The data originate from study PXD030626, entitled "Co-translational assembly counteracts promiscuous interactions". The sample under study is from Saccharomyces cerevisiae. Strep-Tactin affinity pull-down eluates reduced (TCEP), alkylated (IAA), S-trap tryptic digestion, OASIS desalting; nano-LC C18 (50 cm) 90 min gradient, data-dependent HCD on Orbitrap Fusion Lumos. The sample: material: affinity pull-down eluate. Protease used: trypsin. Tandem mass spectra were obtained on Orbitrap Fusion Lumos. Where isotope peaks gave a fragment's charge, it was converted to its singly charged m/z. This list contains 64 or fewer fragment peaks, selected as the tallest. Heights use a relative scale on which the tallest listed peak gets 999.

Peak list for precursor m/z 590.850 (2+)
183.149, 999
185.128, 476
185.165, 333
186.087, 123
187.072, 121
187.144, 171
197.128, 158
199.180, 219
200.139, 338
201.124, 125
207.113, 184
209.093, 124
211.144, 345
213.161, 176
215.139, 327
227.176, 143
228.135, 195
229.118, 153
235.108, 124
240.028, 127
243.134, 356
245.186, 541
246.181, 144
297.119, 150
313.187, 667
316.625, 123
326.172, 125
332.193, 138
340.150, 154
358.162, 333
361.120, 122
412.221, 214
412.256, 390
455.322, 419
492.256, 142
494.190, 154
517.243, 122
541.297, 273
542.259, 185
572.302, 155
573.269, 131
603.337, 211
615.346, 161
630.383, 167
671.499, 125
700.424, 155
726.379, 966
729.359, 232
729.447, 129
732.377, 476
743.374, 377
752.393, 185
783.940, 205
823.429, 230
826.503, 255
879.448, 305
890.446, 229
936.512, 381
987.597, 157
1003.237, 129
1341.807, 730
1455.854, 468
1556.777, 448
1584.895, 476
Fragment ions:
y2: 245.186
y4: 455.322
b2: 185.128
b3: 313.187
b4: 412.256
b5: 541.297
b7: 726.379
b8: 823.429
b9: 936.512
y2-H2O: 227.176
Sequence: AIQVEGQPIIL [99%]
Mods: none
Calculated mass: 1179.6863 Da
Share of listed intensity explained: 26%
Bonds covered: 7 of 10
Protein: Acetyl-CoA carboxylase (ACC1, Q00955)
Position in protein: 1746-1756
Neutral mass: 1179.685 Da